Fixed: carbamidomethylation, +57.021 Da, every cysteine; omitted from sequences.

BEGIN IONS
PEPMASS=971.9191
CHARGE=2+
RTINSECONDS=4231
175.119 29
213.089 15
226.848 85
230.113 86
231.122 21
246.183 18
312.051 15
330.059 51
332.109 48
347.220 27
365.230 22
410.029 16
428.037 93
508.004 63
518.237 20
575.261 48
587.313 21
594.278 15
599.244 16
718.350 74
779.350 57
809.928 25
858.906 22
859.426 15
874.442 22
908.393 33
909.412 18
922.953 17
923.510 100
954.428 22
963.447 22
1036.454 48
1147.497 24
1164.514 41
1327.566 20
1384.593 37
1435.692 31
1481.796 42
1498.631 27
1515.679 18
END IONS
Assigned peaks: 175.119 [y1]; 332.109 [b3]; 518.237 [y4]; 575.261 [y5]; 779.350 [y7]; 908.393 [y8]; 1036.454 [y9]; 1164.514 [y10]; 1327.566 [y11]; 1384.593 [y12]; 1498.631 [y13]
Possible peptides: {"TDDLNGYQQEGFGPMDR": "99%"}
Modified residues: none
Calculated monoisotopic mass: 1941.8163 Da
Precursor mass error: +3.8 ppm
Share of listed intensity explained: 29%
Backbone bonds with an ion: 11 of 16
Source protein: Oxygen-dependent choline dehydrogenase (betA, Q8X6C6)
Position in protein: 173-189
Protein's organism: Escherichia coli
Measured neutral mass: 1941.824 Da

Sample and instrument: Sample organism: Escherichia coli. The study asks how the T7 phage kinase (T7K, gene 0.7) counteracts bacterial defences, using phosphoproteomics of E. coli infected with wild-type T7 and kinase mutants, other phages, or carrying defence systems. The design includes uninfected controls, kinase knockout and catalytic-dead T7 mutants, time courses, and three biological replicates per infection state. Cells were lysed in guanidinium buffer, proteins precipitated on filter plates and digested with trypsin, and phosphopeptides enriched with Fe-NTA beads. Recorded for this sample: material: cells. Peptides were generated by digestion with trypsin. Fragmentation type: HCD.